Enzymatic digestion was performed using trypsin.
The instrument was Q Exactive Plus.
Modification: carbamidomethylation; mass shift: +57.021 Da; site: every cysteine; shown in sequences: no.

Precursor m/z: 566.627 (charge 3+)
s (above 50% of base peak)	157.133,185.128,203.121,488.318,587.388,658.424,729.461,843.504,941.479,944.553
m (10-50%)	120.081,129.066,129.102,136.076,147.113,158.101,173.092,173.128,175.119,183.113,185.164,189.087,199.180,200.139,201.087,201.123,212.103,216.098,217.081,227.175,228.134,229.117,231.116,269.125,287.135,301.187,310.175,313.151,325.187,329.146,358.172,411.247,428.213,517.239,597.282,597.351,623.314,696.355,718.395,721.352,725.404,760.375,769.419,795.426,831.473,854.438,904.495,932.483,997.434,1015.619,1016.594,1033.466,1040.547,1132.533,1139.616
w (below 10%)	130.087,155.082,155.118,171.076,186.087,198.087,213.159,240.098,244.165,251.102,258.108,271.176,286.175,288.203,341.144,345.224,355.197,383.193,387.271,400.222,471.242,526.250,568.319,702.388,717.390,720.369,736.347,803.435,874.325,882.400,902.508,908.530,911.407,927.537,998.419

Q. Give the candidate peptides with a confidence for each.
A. MVAEQVVSEQSVHVR
Certainty: secure

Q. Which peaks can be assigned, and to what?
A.
- 175.119: y1
- 203.121: a2
- 231.116: b2
- 411.247: y3
- 471.242: y8²⁺
- 597.351: y5
- 725.404: y6
- 941.479: y8
- 1040.547: y9
- 1139.616: y10

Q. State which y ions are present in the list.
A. y1, y3, y5, y6, y8, y9 and y10.

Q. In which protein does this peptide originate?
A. Calcium binding tyrosine phosphorylation regulated (CABYR, A0AC11CQT3), residues 233 to 247.

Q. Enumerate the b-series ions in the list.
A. b2.